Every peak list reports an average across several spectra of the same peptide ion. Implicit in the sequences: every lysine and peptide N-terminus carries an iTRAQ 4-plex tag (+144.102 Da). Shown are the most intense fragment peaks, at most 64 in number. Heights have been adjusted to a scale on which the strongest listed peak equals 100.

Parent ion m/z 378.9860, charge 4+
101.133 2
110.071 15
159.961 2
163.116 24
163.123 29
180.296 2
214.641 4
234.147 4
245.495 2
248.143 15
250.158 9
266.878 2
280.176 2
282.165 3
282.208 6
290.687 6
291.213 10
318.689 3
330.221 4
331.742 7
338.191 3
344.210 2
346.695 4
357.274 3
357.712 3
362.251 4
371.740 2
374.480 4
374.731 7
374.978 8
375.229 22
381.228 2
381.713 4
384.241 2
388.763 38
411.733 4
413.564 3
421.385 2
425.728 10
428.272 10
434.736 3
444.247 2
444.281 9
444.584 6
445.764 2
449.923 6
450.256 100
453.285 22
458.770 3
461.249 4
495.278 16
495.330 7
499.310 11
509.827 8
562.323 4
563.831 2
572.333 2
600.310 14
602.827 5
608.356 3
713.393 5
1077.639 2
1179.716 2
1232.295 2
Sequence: HVNLENVKK
Certainty: 99%
Mods: only the fixed ones; Bonds covered: 7 of 8; Residues the ladder does not order: V2-N3
Annotation: immonium H at 110.071, b3^2 at 248.143, b1 at 282.165, y2^2 at 282.208, y1 at 291.213, y3^2 at 331.742, precursor-H2O^4 at 374.480, precursor-NH3^4 at 374.731, precursor-NH3^4 iso1 at 374.978, y4^2 at 388.763, y5-H2O^2 at 444.281, y5^2 at 453.285, b3 at 495.278, y6^2 at 509.827, b4 at 608.356

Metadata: The sample comes from Plasmodium falciparum. The peptide ions were fragmented by HCD.